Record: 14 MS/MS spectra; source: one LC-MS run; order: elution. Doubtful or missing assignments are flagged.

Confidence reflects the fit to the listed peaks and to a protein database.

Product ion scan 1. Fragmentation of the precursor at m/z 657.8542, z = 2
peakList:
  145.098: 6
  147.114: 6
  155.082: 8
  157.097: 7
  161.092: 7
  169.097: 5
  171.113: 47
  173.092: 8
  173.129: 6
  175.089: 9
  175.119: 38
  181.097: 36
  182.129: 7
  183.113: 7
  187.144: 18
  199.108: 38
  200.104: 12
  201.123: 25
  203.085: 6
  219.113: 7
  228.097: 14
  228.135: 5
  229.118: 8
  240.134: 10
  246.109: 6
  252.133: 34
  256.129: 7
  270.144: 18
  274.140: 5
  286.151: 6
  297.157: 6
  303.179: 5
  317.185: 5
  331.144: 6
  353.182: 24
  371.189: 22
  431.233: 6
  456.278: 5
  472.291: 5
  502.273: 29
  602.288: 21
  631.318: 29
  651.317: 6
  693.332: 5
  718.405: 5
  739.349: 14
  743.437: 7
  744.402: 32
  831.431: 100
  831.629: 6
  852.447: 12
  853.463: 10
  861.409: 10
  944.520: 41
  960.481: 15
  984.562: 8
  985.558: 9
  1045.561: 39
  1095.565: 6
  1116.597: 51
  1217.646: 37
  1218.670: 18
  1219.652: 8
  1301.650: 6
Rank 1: PTATLSLEAQQR (confidence 99%)
Molecular formula: C55H95N17O20; Share of listed intensity explained: 70%
Annotation: 175.12 = y1; 303.18 = y2; 431.23 = y3; 502.27 = y4; 631.32 = y5; 744.40 = y6; 831.43 = y7; 944.52 = y8; 1045.56 = y9; 1116.60 = y10; 1217.65 = y11; 199.11 = b2; 270.14 = b3; 371.19 = b4; 286.15 = y2-NH3; 181.10 = b2-H2O; 252.13 = b3-H2O; 353.18 = b4-H2O; 171.11 = a2; 145.10 = TA-CO internal; 155.08 = TA-H2O internal; 173.09 = TA internal; 173.13 = LS-CO internal; 183.11 = LS-H2O internal; 200.10 = AQ internal; 201.12 = LS internal; 256.13 = TAT-H2O internal; 274.14 = TAT internal

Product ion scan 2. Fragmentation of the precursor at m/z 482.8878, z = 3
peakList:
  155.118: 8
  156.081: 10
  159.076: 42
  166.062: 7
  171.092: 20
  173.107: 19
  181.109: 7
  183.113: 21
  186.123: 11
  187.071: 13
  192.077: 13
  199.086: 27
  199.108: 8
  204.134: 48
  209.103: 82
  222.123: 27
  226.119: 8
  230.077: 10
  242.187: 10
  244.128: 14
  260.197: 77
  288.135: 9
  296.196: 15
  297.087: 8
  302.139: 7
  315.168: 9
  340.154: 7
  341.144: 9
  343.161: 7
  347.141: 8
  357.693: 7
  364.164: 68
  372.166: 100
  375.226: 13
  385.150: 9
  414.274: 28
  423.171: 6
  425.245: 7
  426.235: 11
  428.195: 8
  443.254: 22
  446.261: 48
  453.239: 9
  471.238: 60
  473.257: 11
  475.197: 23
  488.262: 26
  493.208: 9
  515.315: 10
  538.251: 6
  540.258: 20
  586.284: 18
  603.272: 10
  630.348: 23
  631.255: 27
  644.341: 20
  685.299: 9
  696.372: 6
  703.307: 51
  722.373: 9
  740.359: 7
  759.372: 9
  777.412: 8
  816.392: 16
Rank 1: AHYVC[Carbamidomethyl]LN[Ammonia-loss]IEC[Carbamidomethyl]GK (confidence 75%)
Annotation: 204.13 = y2; 364.16 = y3; 493.21 = y4; 703.31 = y6; 816.39 = y7; 538.25 = y9(2+); 209.10 = b2; 372.17 = b3; 471.24 = b4; 186.12 = y2-H2O; 347.14 = y3-NH3; 475.20 = y4-H2O; 685.30 = y6-H2O; 181.11 = a2; 423.17 = YVC[Carbamidomethyl] internal

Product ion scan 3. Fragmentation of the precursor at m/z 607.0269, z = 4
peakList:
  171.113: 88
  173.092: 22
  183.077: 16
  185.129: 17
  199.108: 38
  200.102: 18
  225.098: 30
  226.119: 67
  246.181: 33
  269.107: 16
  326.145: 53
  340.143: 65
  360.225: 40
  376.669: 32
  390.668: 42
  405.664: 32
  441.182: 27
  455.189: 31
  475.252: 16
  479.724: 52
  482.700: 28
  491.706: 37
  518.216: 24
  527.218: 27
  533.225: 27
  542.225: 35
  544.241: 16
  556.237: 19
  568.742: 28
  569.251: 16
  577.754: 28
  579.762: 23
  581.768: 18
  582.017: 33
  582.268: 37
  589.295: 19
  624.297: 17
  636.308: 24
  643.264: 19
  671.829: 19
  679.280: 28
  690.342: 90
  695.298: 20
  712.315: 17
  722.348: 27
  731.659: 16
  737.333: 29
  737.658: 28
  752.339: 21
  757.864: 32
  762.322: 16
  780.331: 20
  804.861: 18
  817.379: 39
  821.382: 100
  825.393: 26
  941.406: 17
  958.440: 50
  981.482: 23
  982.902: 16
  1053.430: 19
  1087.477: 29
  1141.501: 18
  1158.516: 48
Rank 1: TPQNDSHMATAIAEHMTNN[Deamidated]NVK (confidence 90%); TPQNDSHMATAIAEHMTNNN[Deamidated]VK (confidence 10%)
Molecular formula: C98H157N31O37S2; Share of listed intensity explained: 73%
Annotation (top candidate): 246.18 = y2; 360.23 = y3; 475.25 = y4; 589.30 = y5; 690.34 = y6; 821.38 = y7; 958.44 = y8; 479.72 = y8(2+); 1087.48 = y9; 544.24 = y9(2+); 1158.52 = y10; 579.76 = y10(2+); 636.31 = y11(2+); 671.83 = y12(2+); 722.35 = y13(2+); 757.86 = y14(2+); 581.77 = y21(4+); 199.11 = b2; 556.24 = b5; 643.26 = b6; 780.33 = b7; 390.67 = b7(2+); 491.71 = b9(2+); 542.23 = b10(2+); 577.75 = b11(2+); 941.41 = y8-NH3; 1141.50 = y10-NH3; 762.32 = b7-H2O; 482.70 = b9-H2O(2+); 533.23 = b10-H2O(2+); 568.74 = b11-H2O(2+); 171.11 = a2; 173.09 = AT internal; 185.13 = AI internal; 225.10 = SH internal; 226.12 = PQ internal; 269.11 = HM internal; 340.14 = HMA internal; 455.19 = PQND internal; 679.28 = PQNDSH internal; 582.02 = y21(4+) M+1; 582.27 = y21(4+) M+2

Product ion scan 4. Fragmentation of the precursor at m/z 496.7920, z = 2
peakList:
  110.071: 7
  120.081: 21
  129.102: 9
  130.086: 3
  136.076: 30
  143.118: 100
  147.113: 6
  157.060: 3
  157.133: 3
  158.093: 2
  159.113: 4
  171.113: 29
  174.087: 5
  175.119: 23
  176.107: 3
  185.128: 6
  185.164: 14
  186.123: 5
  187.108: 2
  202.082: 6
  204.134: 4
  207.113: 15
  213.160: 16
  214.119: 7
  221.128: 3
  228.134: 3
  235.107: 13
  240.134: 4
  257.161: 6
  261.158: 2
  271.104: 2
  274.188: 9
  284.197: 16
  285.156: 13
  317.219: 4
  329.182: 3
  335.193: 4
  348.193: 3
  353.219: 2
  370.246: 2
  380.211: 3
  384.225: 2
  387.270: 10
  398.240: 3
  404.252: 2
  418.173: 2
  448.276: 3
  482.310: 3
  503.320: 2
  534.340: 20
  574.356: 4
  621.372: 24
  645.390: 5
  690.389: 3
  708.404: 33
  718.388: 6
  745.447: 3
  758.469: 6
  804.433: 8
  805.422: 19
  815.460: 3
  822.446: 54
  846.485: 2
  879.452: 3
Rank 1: YALAASVIGK (confidence 95%)
Molecular formula: C46H77N11O13; Share of listed intensity explained: 18%
Annotation: 147.11 = y1; 204.13 = y2; 317.22 = y3; 503.32 = y5; 574.36 = y6; 645.39 = y7; 758.47 = y8; 235.11 = b2; 348.19 = b3; 129.10 = y1-H2O; 130.09 = y1-NH3; 186.12 = y2-H2O; 187.11 = y2-NH3; 207.11 = a2; 136.08 = Imm-Y

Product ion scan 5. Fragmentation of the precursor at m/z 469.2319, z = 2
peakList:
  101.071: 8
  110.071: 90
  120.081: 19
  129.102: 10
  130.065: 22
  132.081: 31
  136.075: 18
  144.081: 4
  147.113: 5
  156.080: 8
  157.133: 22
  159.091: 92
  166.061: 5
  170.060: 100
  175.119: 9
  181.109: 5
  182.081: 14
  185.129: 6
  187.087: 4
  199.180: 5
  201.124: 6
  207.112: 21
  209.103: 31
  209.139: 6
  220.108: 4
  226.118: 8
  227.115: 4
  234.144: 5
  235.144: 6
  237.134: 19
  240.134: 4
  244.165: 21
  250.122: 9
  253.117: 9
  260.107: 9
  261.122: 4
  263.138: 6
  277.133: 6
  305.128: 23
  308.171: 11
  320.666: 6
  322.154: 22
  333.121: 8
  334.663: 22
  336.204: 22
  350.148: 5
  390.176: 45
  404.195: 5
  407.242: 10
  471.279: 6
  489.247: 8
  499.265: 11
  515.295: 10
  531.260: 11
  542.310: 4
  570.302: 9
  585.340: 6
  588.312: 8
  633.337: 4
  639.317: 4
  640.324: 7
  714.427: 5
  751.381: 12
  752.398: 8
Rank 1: WYVVHAY (confidence 95%)
Molecular formula: C48H60N10O10; Share of listed intensity explained: 39%
Annotation: 182.08 = y1; 253.12 = y2; 390.18 = y3; 489.25 = y4; 588.31 = y5; 751.38 = y6; 350.15 = b2; 322.15 = a2; 308.17 = VHA internal; 336.20 = VVH internal; 499.27 = YVVH internal; 110.07 = Imm-H; 136.08 = Imm-Y; 159.09 = Imm-W

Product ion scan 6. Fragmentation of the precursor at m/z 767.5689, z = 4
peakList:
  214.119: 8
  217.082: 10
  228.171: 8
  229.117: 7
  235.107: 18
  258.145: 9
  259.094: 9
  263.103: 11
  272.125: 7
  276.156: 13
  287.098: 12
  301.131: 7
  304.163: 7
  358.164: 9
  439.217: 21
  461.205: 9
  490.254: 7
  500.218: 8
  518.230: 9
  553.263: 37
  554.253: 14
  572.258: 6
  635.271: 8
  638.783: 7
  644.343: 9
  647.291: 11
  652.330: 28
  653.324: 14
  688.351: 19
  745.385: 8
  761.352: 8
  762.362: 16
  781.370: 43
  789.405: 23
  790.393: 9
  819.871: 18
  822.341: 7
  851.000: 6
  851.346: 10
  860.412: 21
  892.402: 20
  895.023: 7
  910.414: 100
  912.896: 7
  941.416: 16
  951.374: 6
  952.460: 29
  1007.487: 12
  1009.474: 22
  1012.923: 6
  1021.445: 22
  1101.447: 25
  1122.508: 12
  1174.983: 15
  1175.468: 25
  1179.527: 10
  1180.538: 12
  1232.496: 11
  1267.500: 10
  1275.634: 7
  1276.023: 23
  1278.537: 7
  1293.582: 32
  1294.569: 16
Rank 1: TVANMSDFC[Carbamidomethyl]C[Carbamidomethyl]GAN[Deamidated]DRDYHYTGVNWGR (confidence 90%)
Molecular formula: C128H183N39O44S3; Share of listed intensity explained: 28%
Annotation: 688.35 = y6; 789.41 = y7; 952.46 = y8; 762.36 = y12(2+); 819.87 = y13(2+); 912.90 = y15(2+); 941.42 = y16(2+); 1021.45 = y17(2+); 1101.45 = y18(2+); 1174.98 = y19(2+); 1232.50 = y20(2+); 1276.02 = y21(2+); 851.00 = y21(3+); 1012.92 = y17-NH3(2+); 1267.50 = y21-NH3(2+); 500.22 = b5-NH3; 258.15 = TGV internal; 572.26 = RDYH internal

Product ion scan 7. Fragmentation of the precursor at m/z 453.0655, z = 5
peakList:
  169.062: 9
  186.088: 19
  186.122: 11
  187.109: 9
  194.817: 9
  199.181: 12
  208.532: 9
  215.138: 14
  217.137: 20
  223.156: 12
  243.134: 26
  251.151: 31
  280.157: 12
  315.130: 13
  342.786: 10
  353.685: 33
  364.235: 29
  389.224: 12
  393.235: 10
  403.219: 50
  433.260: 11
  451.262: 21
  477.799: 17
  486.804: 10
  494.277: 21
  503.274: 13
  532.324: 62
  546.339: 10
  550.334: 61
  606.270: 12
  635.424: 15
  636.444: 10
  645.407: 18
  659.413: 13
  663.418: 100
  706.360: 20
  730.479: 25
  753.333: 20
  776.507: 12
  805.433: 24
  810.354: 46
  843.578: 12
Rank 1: VRHPSEVLSVGQEITAK[Carbamidomethyl]ILK (confidence 25%); VRHPSEVLSVGQEITAKILK[Carbamidomethyl] (confidence 10%)
Annotation (top candidate): 730.48 = y6; 843.58 = y7; 486.80 = y8(2+); 393.24 = b3; 706.36 = b6; 353.69 = b6(2+); 805.43 = b7; 403.22 = b7(2+); 503.27 = b9(2+); 477.80 = y8-H2O(2+); 280.16 = b5-H2O(2+); 494.28 = b9-H2O(2+); 315.13 = GQE internal

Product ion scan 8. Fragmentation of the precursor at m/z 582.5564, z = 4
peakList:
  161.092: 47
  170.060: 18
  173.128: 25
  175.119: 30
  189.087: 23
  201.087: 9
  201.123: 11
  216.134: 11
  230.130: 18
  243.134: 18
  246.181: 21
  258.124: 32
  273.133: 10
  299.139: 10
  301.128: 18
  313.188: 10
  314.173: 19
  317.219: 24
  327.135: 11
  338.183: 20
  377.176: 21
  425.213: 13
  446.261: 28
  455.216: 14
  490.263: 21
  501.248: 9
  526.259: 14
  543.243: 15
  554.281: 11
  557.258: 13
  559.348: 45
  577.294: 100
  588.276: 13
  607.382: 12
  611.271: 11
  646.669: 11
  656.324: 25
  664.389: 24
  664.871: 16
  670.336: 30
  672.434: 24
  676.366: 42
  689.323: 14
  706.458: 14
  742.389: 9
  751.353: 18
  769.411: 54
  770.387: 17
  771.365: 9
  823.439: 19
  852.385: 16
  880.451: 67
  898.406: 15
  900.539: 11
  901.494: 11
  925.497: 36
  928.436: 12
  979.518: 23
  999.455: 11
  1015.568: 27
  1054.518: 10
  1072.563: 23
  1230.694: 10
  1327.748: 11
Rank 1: TSSIHYYFPSKDDLILEAVK as its M+1 isotope (confidence 99%)
Molecular formula: C108H164N24O33; Share of listed intensity explained: 36%
Annotation: 246.18 = y2; 317.22 = y3; 446.26 = y4; 559.35 = y5; 672.43 = y6; 900.54 = y8; 1015.57 = y9; 1230.69 = y11; 1327.75 = y12; 664.39 = y12(2+); 646.67 = y16(3+); 742.39 = y19(3+); 189.09 = b2; 526.26 = b5; 689.32 = b6; 852.39 = b7; 999.46 = b8; 656.32 = b11(2+); 161.09 = a2; 313.19 = PSK internal; 314.17 = LEA internal; 338.18 = SIH internal; 425.21 = SSIH internal; 501.25 = SIHY internal; 543.24 = PSKDD internal

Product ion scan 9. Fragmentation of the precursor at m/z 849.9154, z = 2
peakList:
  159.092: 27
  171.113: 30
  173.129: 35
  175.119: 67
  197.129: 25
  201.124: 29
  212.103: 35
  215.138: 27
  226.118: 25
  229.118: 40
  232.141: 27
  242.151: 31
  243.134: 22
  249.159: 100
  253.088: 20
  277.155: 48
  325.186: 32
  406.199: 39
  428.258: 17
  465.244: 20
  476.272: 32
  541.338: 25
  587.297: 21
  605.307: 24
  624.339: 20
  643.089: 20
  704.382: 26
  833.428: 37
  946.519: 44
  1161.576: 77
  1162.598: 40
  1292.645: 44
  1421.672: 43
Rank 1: YLEMSQLEVEIMGR as its M+1 isotope (confidence 99%)
Molecular formula: C73H120N18O24S2; Share of listed intensity explained: 69%
Annotation: 175.12 = y1; 232.14 = y2; 476.27 = y4; 605.31 = y5; 704.38 = y6; 833.43 = y7; 946.52 = y8; 1161.58 = y10; 1292.65 = y11; 1421.67 = y12; 277.16 = b2; 406.20 = b3; 587.30 = y5-H2O; 465.24 = y8-NH3(2+); 249.16 = a2; 201.12 = EV-CO internal; 215.14 = LE-CO internal; 229.12 = EV internal; 242.15 = QL internal; 243.13 = LE internal

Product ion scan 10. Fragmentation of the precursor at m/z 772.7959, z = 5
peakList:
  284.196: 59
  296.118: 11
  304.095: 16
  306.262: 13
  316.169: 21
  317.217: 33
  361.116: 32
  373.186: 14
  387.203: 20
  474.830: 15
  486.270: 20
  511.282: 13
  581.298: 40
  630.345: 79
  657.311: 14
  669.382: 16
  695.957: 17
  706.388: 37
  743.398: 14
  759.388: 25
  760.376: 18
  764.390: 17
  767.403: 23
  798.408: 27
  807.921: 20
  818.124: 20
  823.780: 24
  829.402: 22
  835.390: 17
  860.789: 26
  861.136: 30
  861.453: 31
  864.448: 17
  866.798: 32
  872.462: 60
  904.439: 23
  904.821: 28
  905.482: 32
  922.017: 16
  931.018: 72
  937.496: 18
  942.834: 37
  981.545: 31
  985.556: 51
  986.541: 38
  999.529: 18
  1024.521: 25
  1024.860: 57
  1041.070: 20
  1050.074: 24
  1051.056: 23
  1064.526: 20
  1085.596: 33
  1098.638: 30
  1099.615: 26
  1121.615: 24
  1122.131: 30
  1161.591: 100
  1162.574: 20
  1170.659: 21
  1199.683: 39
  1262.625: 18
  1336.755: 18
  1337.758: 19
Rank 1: VALMASSEGGMDIEEVAAHTPEK[Carbamidomethyl]IHTLIIEPSEGLK (confidence 65%)
Annotation: 317.22 = y3; 630.35 = y6; 759.39 = y7; 872.46 = y8; 985.56 = y9; 1098.64 = y10; 1199.68 = y11; 1336.76 = y12; 931.02 = y16(2+); 981.55 = y17(2+); 1050.07 = y18(2+); 1085.60 = y19(2+); 1170.66 = y21(2+); 823.78 = y22(3+); 866.80 = y23(3+); 942.83 = y25(3+); 1024.52 = y28(3+); 284.20 = b3; 486.27 = b5; 922.02 = y16-H2O(2+); 1041.07 = y18-H2O(2+); 304.10 = GMD internal; 316.17 = ALM internal; 361.12 = GGMD internal; 387.20 = ALMA internal; 1024.86 = y28(3+) M+1; 1337.76 = y12 M+1

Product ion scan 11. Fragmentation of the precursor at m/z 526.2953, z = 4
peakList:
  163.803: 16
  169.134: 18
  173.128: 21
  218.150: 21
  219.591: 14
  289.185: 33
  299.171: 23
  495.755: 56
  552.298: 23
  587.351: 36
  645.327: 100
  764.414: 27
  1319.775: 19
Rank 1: K[Carbamidomethyl]AALDAHPELADLLNALAAK (confidence 25%); KAALDAH[Carbamidomethyl]PELADLLNALAAK (confidence 5%); [Carbamidomethyl]-KAALDAHPELADLLNALAAK (confidence 5%)
Annotation (top candidate): 218.15 = y2; 289.19 = y3; 587.35 = y6; 764.41 = b7; 495.76 = b9(2+); 552.30 = b10(2+); 645.33 = b12(2+); 299.17 = LNA internal

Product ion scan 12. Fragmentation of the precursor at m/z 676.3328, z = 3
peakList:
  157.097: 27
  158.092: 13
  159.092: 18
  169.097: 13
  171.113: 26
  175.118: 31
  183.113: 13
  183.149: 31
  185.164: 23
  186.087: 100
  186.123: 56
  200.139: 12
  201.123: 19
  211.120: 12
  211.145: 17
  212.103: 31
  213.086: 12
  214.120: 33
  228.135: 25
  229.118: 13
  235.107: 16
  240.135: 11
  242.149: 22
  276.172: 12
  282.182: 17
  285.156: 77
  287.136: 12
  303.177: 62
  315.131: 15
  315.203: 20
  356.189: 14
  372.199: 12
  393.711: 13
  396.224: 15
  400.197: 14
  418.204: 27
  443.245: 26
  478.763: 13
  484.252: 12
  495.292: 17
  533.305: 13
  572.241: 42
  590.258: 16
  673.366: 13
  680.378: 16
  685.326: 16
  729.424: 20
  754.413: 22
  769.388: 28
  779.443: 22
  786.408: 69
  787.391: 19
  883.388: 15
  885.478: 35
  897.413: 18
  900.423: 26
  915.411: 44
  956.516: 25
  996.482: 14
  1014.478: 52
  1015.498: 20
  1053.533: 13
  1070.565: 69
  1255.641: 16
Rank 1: VGADAMNLGAIVETLGDN[Ammonia-loss]GAR (confidence 75%)
Annotation: 175.12 = y1; 303.18 = y3; 400.20 = y4; 572.24 = y6; 685.33 = y7; 915.41 = y9; 1014.48 = y10; 1255.64 = y13; 157.10 = b2; 228.14 = b3; 900.42 = b10; 158.09 = y1-NH3; 897.41 = y9-H2O; 883.39 = b10-NH3; 996.48 = b11-NH3; 200.14 = a3; 242.15 = LGA internal; 285.16 = NLG internal; 315.13 = GADA internal; 356.19 = NLGA internal

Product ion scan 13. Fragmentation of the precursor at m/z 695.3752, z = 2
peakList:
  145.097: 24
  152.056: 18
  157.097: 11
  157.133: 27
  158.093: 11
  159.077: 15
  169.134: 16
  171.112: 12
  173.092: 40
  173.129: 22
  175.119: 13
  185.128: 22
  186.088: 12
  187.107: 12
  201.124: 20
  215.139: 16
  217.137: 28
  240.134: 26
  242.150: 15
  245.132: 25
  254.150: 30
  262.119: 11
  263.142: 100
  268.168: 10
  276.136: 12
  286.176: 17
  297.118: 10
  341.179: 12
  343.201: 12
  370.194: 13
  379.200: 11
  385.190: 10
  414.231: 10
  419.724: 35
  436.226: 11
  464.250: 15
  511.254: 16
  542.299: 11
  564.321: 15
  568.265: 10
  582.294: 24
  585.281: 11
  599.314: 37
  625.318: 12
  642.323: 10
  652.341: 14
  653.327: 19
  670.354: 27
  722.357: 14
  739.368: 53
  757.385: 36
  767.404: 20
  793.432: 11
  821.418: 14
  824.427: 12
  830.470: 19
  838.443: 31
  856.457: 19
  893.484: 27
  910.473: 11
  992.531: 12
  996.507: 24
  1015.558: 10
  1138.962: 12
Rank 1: TALQNAASVASLML (confidence 99%)
Molecular formula: C59H104N16O20S; Share of listed intensity explained: 56%
Annotation: 263.14 = y2; 173.09 = b2; 286.18 = b3; 414.23 = b4; 599.31 = b6; 670.35 = b7; 757.39 = b8; 856.46 = b9; 245.13 = y2-H2O; 268.17 = b3-H2O; 511.25 = b5-NH3; 582.29 = b6-NH3; 652.34 = b7-H2O; 653.33 = b7-NH3; 739.37 = b8-H2O; 838.44 = b9-H2O; 996.51 = b11-H2O; 145.10 = a2; 157.13 = AL-CO internal; 158.09 = NA-CO internal; 159.08 = AS internal; 171.11 = VA internal; 173.13 = SL-CO internal; 185.13 = AL internal; 186.09 = NA internal; 187.11 = SV internal; 201.12 = SL internal; 242.15 = LQ internal

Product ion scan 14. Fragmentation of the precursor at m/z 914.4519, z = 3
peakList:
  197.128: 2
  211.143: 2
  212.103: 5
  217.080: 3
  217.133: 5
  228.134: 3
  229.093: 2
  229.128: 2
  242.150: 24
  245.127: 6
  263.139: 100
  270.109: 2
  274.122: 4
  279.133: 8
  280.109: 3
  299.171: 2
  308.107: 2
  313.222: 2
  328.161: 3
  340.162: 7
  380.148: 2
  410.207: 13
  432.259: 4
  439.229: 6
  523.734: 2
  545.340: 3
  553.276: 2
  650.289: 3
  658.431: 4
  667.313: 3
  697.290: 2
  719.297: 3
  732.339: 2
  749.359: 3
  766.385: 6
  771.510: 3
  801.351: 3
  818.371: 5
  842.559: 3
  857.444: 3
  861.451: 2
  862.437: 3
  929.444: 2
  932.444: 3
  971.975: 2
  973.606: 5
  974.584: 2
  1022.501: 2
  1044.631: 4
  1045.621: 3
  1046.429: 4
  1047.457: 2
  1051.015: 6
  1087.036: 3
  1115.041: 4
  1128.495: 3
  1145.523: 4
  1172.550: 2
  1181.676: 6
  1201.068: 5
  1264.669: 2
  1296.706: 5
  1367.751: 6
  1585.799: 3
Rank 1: GIAVGN[Deamidated]GAGTNDSC[Carbamidomethyl]VADHAMALLLASVR (confidence 90%)
Molecular formula: C113H189N35O40S2; Share of listed intensity explained: 26%
Annotation: 432.26 = y4; 545.34 = y5; 658.43 = y6; 771.51 = y7; 842.56 = y8; 1044.63 = y10; 1181.68 = y11; 1296.71 = y12; 1367.75 = y13; 857.44 = y16(2+); 971.98 = y18(2+); 1022.50 = y19(2+); 1051.02 = y20(2+); 1115.04 = y22(2+); 1172.55 = y23(2+); 1201.07 = y24(2+); 242.15 = b3; 228.13 = AVG internal; 274.12 = AMA internal

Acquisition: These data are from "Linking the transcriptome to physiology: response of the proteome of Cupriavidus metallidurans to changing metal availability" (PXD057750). Source organism: Cupriavidus metallidurans CH34. Experimental condition: medium: Tris-buffered mineral salt medium with sodium gluconate. Proteins were digested with trypsin. Spectra were recorded on Orbitrap Exploris 480 using HCD fragmentation.